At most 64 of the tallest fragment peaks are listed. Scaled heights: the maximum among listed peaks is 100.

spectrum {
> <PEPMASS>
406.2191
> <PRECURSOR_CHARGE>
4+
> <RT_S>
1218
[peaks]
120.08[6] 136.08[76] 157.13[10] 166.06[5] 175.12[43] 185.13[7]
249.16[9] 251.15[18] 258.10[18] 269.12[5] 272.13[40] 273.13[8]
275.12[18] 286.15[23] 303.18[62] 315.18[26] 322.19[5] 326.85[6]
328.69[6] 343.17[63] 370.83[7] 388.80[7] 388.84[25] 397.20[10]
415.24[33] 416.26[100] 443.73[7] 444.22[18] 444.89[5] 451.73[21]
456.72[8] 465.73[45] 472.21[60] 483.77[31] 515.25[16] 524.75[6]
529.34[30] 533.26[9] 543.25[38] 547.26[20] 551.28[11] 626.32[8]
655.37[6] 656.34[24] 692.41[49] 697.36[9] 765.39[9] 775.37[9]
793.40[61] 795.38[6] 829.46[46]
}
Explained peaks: 136.08 Y immonium; 157.13 int(AI-CO); 175.12 y1; 185.13 int(AI); 251.15 int(IH); 272.13 b2; 275.12 int(HH); 286.15 y2-NH3; 303.18 y2; 315.18 a3; 322.19 int(AIH); 343.17 b3; 397.20 b7++; 415.24 y6++; 416.26 y3; 444.22 a4; 456.72 b8-H2O++; 465.73 b8++; 472.21 b4; 483.77 y7++; 515.25 a5; 529.34 y4; 543.25 b5; 547.26 b9++; 692.41 y5; 793.40 b7; 829.46 y6
Possible peptides:
1) RDAEAIHHYLLQR, confident
Chemical formula: C71H112N24O20
Calculated monoisotopic mass: 1620.8485 Da
Precursor mass error: -0.7 ppm
Measured neutral mass: 1620.847 Da

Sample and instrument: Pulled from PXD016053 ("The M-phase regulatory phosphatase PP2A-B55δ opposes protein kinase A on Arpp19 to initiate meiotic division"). The sample originates from Xenopus laevis. Cleaved with trypsin. Instrument for these spectra: Q Exactive Plus.